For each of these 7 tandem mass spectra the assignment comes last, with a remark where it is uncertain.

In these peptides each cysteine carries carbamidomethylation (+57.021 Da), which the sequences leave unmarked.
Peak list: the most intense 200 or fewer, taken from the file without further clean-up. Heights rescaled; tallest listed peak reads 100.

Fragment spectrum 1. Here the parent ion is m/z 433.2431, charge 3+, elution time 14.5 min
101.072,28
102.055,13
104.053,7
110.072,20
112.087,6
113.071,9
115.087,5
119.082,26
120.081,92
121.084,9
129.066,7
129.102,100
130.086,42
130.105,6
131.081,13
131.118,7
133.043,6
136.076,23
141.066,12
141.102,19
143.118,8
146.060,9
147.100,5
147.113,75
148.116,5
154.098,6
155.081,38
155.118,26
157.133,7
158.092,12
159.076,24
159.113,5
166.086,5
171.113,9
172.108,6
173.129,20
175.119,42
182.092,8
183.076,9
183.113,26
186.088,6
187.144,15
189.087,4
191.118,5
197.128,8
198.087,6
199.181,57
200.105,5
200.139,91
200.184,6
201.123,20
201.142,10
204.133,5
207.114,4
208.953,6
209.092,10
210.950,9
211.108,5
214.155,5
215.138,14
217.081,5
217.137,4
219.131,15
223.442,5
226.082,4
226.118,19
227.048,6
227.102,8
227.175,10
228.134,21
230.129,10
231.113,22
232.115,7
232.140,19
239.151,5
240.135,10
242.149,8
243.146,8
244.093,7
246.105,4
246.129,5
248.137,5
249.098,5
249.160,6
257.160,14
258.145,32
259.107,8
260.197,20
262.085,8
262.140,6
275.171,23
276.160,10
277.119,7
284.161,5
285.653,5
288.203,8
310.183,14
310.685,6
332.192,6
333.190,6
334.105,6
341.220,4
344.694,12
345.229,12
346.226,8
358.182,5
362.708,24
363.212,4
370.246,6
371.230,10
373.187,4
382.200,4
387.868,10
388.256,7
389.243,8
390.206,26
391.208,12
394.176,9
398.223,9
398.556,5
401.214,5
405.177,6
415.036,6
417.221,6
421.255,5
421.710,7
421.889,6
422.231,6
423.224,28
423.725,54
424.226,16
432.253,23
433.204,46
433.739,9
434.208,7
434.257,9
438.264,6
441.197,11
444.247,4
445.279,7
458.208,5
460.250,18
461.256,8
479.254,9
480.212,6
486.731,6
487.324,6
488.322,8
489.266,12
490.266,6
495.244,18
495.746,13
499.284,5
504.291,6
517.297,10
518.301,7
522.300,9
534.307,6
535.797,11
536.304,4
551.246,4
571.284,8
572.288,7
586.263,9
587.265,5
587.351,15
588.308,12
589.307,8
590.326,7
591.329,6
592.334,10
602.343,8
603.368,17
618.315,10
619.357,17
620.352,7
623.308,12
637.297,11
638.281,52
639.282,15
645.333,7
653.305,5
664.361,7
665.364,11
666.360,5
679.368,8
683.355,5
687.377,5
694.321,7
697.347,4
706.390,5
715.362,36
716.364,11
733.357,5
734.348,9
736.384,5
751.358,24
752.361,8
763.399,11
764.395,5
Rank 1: NILNKPEVN(+0.98)QK, 99%
Interpreted peaks: 101.07 = imm Q, 102.06 = imm E, 129.10 = y1-H2O, 130.09 = y1-NH3, 130.11 = y1-H2O 13C, 147.11 = y1, 148.12 = y1 13C, 200.14 = a2, 201.14 = a2 13C, 211.11 = b2-NH3, 228.13 = b2, 257.16 = y2-H2O, 258.15 = y2-NH3, 275.17 = y2, 332.19 = b6-NH3^2+, 341.22 = b3, 358.18 = y6^2+, 422.23 = y7^2+, 441.20 = int(PEVN(+0.98)), 479.25 = y8^2+, 489.27 = y4, 490.27 = y4 13C, 535.80 = y9^2+, 536.30 = y9^2+ 13C, 592.33 = y10^2+, 618.32 = y5, 697.35 = y6-H2O, 715.36 = y6, 716.36 = y6 13C

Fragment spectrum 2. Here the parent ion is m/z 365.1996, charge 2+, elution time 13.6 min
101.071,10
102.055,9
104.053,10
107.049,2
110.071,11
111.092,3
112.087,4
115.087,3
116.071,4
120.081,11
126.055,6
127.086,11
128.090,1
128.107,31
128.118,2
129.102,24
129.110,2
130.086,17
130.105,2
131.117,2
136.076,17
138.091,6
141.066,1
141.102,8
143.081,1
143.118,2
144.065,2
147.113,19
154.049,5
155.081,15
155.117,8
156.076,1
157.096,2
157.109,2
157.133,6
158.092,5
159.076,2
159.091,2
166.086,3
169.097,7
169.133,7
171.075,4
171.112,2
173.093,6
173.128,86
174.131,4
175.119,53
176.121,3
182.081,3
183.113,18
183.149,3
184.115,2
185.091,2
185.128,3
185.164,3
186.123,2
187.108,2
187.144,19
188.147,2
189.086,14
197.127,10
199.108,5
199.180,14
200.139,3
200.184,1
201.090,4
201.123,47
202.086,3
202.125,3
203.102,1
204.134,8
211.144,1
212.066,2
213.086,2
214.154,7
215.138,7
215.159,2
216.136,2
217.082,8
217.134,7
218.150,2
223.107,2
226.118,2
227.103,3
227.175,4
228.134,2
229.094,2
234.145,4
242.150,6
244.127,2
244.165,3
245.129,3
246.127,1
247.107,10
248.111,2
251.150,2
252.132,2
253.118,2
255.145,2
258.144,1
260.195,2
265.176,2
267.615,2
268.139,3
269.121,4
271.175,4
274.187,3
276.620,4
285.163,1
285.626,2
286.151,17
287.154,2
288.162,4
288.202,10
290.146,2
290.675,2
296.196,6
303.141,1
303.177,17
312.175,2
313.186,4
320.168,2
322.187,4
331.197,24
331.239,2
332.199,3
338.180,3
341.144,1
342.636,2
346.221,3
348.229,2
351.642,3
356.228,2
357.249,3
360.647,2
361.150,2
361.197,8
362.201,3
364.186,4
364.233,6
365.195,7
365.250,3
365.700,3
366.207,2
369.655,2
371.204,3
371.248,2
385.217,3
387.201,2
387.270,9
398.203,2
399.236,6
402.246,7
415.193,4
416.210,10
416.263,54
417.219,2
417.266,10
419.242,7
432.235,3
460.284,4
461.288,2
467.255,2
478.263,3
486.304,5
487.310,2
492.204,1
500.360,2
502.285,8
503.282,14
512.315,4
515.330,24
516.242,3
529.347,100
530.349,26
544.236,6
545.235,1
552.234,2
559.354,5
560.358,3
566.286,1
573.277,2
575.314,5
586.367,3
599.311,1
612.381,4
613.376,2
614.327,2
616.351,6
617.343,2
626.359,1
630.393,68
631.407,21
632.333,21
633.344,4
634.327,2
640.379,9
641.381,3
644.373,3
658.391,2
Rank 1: PGPFPSK, 90%
Interpreted peaks: 120.08 = imm F, 127.09 = a2, 128.09 = a2 13C, 129.10 = y1-H2O, 130.09 = y1-NH3, 130.11 = y1-H2O 13C, 147.11 = y1, 155.08 = b2, 216.14 = y2-H2O, 234.15 = y2, 252.13 = b3, 288.16 = y5^2+, 313.19 = y3-H2O, 331.20 = y3, 332.20 = y3 13C, 478.26 = y4, 575.31 = y5, 614.33 = y6-H2O, 632.33 = y6

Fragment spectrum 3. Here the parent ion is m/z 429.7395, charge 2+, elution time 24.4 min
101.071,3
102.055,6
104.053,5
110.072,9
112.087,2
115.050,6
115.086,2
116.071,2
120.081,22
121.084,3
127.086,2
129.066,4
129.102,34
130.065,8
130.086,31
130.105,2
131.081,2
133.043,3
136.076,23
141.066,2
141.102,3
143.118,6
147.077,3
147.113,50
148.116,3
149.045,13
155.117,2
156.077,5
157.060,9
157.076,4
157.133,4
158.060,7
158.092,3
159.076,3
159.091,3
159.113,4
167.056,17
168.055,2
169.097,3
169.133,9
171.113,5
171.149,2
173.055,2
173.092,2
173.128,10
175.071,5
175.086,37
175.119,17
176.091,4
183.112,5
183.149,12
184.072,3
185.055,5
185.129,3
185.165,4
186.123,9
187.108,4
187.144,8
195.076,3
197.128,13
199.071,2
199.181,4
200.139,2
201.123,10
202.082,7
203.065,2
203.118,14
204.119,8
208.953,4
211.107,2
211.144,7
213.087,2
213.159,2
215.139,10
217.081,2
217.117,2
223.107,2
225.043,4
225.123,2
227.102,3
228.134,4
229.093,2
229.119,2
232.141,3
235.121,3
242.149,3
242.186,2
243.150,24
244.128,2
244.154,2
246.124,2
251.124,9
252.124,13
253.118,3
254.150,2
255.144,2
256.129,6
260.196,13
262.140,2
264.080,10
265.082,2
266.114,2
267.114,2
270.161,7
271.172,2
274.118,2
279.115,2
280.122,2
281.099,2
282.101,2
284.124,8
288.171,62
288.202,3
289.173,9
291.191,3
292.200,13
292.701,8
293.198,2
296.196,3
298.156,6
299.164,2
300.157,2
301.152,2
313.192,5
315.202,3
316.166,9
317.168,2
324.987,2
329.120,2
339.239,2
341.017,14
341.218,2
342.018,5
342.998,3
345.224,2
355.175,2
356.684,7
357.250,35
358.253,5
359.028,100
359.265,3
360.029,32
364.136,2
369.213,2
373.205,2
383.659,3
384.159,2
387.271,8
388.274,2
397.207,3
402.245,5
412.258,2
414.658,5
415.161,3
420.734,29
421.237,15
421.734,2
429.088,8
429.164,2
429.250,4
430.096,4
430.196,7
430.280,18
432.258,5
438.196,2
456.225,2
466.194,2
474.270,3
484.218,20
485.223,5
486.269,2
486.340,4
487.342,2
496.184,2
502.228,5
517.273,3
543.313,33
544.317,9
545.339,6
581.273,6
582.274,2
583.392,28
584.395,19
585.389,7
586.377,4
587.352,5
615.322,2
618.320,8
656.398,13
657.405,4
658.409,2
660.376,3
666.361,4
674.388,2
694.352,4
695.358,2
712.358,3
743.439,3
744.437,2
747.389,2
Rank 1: W(+15.99)LGEPIK, 90%
Interpreted peaks: 102.06 = imm E, 129.10 = y1-H2O, 130.09 = y1-NH3, 130.11 = y1-H2O 13C, 147.11 = y1, 148.12 = y1 13C, 159.09 = imm W, 175.09 = a1, 176.09 = a1 13C, 242.19 = y2-H2O, 260.20 = y2, 266.11 = int(GEP-H2O), 284.12 = int(GEP), 288.17 = a2, 289.17 = a2 13C, 298.16 = b2-H2O, 300.16 = int(LGE), 316.17 = b2, 317.17 = b2 13C, 339.24 = y3-H2O, 355.18 = b3-H2O, 357.25 = y3, 358.25 = y3 13C, 397.21 = int(LGEP), 420.73 = precursor-H2O^2+, 421.24 = precursor-H2O^2+ 13C, 421.73 = precursor-H2O^2+ 13C2, 484.22 = b4-H2O, 485.22 = b4-H2O 13C, 502.23 = b4, 543.31 = y5, 544.32 = y5 13C, 581.27 = b5-H2O, 582.27 = b5-H2O 13C, 656.40 = y6, 657.41 = y6 13C, 658.41 = y6 13C2, 694.35 = b6-H2O, 695.36 = b6-H2O 13C

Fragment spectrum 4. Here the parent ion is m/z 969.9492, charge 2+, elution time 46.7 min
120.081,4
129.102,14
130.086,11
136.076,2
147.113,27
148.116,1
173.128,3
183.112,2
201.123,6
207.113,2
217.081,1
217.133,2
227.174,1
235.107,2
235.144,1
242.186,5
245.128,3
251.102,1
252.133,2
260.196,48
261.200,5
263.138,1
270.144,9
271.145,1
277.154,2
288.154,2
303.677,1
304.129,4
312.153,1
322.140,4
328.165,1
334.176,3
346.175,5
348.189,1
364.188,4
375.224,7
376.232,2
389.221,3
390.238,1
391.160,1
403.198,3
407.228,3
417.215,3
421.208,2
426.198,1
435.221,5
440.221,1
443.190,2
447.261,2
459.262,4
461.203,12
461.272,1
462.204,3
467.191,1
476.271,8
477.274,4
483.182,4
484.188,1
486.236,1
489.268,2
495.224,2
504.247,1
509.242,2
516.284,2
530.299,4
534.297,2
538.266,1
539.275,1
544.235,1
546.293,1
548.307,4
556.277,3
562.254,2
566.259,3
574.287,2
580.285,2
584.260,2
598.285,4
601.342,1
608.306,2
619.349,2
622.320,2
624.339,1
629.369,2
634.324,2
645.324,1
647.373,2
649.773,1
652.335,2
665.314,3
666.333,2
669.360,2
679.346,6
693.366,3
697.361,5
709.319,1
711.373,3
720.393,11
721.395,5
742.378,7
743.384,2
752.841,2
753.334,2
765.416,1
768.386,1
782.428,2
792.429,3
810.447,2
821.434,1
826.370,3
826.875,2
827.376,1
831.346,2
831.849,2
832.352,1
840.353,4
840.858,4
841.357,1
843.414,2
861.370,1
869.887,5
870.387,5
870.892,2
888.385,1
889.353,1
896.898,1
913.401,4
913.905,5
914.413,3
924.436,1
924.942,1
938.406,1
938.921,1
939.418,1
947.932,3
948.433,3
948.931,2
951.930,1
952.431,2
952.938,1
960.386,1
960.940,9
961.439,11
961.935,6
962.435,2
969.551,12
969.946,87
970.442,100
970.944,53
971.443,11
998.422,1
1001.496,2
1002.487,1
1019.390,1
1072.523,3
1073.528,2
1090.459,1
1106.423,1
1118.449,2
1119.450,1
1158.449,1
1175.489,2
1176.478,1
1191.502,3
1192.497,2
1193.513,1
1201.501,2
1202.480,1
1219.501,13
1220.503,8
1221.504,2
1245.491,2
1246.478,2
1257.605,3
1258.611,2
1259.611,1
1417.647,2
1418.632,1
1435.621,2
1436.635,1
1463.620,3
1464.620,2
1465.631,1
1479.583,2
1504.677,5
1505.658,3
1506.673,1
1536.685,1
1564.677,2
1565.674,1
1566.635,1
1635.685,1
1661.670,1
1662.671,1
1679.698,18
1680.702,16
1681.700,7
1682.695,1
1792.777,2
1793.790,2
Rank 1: unassigned

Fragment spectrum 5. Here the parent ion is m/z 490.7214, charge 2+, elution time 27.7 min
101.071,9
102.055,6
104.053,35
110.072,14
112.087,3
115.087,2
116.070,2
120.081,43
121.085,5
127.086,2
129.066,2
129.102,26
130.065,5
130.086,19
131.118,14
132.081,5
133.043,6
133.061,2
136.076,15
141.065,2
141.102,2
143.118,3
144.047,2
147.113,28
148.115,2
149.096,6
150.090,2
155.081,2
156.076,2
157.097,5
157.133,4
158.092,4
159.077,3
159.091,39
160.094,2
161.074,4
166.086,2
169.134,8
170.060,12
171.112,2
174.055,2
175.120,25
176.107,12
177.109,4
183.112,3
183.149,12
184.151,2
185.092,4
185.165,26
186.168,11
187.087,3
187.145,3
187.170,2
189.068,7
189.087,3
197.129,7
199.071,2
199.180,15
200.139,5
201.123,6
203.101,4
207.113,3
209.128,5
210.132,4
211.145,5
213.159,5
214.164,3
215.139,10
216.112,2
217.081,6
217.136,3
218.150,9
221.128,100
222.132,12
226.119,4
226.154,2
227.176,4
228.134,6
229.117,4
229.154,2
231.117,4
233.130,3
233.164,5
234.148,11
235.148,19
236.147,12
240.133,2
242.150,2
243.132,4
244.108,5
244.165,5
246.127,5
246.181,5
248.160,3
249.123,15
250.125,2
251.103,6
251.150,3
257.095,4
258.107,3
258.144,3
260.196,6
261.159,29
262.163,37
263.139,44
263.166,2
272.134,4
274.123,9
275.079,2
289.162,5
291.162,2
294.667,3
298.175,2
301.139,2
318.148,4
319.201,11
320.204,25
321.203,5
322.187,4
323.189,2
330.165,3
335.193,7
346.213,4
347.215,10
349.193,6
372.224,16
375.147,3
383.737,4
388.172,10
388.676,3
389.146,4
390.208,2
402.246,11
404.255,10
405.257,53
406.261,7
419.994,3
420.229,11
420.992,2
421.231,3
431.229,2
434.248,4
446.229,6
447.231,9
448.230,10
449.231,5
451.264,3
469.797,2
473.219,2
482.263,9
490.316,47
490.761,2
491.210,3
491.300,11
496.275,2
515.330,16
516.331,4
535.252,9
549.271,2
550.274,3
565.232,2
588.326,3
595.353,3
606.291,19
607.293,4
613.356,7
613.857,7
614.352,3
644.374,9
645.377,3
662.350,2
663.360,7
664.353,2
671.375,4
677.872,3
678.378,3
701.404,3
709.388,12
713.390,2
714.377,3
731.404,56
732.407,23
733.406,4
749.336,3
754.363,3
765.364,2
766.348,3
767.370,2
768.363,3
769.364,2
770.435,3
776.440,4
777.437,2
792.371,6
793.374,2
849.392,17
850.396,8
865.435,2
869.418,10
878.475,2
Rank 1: MGWADAMAK, 99%
Interpreted peaks: 104.05 = imm M, 129.10 = y1-H2O, 130.09 = y1-NH3, 147.11 = y1, 148.12 = y1 13C, 159.09 = imm W, 160.09 = imm W 13C, 161.07 = a2, 189.07 = b2, 200.14 = y2-H2O, 201.12 = y2-NH3, 218.15 = y2, 349.19 = y3, 375.15 = b3, 388.17 = y7-NH3^2+, 388.68 = y7-NH3^2+ 13C, 420.23 = y4, 421.23 = y4 13C, 535.25 = y5, 606.29 = y6, 607.29 = y6 13C, 792.37 = y7, 793.37 = y7 13C, 849.39 = y8, 850.40 = y8 13C

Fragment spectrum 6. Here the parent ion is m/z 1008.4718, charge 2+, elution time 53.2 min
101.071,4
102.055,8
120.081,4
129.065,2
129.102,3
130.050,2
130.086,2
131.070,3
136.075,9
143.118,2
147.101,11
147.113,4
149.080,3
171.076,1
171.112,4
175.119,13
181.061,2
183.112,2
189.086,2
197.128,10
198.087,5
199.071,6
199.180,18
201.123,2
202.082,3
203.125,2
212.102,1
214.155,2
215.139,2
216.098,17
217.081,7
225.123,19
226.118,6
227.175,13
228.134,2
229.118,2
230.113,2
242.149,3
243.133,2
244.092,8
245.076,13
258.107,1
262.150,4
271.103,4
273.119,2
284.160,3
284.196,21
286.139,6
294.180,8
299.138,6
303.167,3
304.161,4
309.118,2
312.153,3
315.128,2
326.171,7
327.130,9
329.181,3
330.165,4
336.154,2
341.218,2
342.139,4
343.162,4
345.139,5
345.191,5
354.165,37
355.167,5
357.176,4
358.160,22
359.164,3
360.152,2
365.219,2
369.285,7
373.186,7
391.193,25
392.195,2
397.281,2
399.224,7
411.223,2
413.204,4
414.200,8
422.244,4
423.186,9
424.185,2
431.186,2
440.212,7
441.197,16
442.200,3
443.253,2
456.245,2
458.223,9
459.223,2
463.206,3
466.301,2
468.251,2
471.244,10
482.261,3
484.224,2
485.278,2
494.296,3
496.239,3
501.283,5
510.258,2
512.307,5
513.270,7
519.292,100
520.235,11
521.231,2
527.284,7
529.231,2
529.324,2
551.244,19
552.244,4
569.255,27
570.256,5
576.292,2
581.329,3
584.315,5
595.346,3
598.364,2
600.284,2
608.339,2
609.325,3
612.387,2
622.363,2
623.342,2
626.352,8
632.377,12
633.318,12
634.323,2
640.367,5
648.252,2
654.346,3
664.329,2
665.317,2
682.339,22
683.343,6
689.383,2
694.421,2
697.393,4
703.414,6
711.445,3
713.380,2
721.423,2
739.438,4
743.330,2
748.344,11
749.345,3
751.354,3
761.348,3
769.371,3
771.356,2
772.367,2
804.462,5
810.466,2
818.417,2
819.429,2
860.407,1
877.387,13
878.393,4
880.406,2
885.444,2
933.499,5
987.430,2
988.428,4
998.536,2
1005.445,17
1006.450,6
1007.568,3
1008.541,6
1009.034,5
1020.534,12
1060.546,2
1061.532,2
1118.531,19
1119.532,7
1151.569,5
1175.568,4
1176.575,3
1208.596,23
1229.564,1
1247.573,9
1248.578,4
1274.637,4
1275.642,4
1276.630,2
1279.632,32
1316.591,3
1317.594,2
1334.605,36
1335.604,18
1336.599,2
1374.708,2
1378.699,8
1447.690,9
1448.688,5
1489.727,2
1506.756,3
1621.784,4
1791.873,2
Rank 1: E(-18.01)LESQISELQEDLESER, 50% / ELE(-18.01)SQISELQEDLESER, 30% / ELES(-18.01)QISELQEDLESER, 10%
Localization is not certain.
Interpreted peaks (first sequence): 101.07 = imm Q, 102.06 = imm E, 175.12 = y1, 197.13 = a2, 225.12 = b2, 304.16 = y2, 312.15 = int(LES-H2O), 326.17 = a3, 327.13 = int(ESQ-H2O), 329.18 = int(SQI), 330.17 = int(LES), 336.15 = b3-H2O, 345.14 = int(ESQ), 354.17 = b3, 355.17 = b3 13C, 358.16 = int(EDL), 359.16 = int(EDL) 13C, 373.19 = y3-H2O, 391.19 = y3, 392.20 = y3 13C, 413.20 = a4, 423.19 = b4-H2O, 441.20 = b4, 442.20 = b4 13C, 458.22 = int(LESQ), 459.22 = int(LESQ) 13C, 520.24 = y4, 551.24 = b5-H2O, 552.24 = b5-H2O 13C, 569.26 = b5, 570.26 = b5 13C, 633.32 = y5, 634.32 = y5 13C, 654.35 = a6, 664.33 = b6-H2O, 665.32 = b6-NH3, 682.34 = b6, 683.34 = b6 13C, 748.34 = y6, 749.35 = y6 13C, 751.35 = b7-H2O, 769.37 = b7, 877.39 = y7, 878.39 = y7 13C, 880.41 = b8-H2O, 987.43 = y8-H2O, 988.43 = y8-NH3, 1005.45 = y8, 1006.45 = y8 13C, 1118.53 = y9, 1119.53 = y9 13C, 1229.56 = y10-H2O, 1247.57 = y10, 1248.58 = y10 13C, 1316.59 = y11-H2O, 1317.59 = y11-H2O 13C, 1334.61 = y11, 1335.60 = y11 13C, 1336.60 = y11 13C2, 1447.69 = y12, 1448.69 = y12 13C

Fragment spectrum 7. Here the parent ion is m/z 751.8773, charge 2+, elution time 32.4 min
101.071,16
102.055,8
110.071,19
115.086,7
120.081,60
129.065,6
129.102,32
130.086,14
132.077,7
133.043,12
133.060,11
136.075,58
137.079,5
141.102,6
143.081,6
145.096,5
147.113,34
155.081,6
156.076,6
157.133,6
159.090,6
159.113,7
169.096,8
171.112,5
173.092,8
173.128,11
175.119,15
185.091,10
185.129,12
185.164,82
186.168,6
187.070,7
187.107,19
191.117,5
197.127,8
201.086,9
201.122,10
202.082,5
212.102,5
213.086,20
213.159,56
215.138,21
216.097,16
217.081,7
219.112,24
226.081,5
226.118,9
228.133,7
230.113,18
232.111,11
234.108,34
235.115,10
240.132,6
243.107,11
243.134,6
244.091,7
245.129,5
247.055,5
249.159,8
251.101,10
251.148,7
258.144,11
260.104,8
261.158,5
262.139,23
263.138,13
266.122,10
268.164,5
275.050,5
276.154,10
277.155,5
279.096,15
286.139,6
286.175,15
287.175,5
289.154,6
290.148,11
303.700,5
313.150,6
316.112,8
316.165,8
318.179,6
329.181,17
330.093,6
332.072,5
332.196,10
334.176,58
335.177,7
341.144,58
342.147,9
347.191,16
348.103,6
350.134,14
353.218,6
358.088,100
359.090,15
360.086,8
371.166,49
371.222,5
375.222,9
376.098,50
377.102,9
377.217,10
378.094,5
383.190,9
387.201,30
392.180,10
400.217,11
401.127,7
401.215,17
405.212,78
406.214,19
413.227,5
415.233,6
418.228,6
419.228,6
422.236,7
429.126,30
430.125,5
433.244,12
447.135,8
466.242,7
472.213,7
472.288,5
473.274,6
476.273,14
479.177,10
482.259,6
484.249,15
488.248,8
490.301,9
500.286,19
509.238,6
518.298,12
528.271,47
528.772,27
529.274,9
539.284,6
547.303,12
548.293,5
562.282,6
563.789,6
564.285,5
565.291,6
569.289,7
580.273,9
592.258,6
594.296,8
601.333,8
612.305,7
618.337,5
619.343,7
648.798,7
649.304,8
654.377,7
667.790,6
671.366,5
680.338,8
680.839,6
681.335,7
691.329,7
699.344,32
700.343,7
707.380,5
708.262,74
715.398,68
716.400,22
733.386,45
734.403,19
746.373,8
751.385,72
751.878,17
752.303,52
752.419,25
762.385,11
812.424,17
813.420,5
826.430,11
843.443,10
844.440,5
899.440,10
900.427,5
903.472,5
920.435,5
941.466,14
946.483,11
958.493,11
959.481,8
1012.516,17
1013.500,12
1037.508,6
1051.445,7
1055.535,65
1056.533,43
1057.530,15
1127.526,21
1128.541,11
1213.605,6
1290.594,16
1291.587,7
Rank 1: VLYDAEISQIHQS, 99%
Interpreted peaks: 101.07 = imm Q, 102.06 = imm E, 110.07 = imm H, 136.08 = imm Y, 137.08 = imm Y 13C, 185.16 = a2, 186.17 = a2 13C, 213.16 = b2, 216.10 = y2-H2O, 217.08 = y2-NH3, 234.11 = y2, 316.11 = int(DAE), 329.18 = int(ISQ), 350.13 = int(YDA), 371.17 = y3, 392.18 = int(LYD), 466.24 = y4-H2O, 479.18 = int(YDAE), 484.25 = y4, 562.28 = b5, 594.30 = y5-H2O, 612.31 = y5, 691.33 = b6, 699.34 = y6, 700.34 = y6 13C, 751.88 = precursor^2+, 812.42 = y7, 813.42 = y7 13C, 941.47 = y8, 1127.53 = y10, 1290.59 = y11, 1291.59 = y11 13C

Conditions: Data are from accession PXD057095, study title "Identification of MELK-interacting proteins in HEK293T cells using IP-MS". The sample material stems from Homo sapiens. Conditions of this sample: strain: HEK293T; material: cell lysate; extract: anti-FLAG immunoprecipitate, 3×FLAG peptide eluate; time: 48 h after transfection. The proteins were cleaved with trypsin. Acquisition details: instrument Q Exactive HF, fragmentation HCD.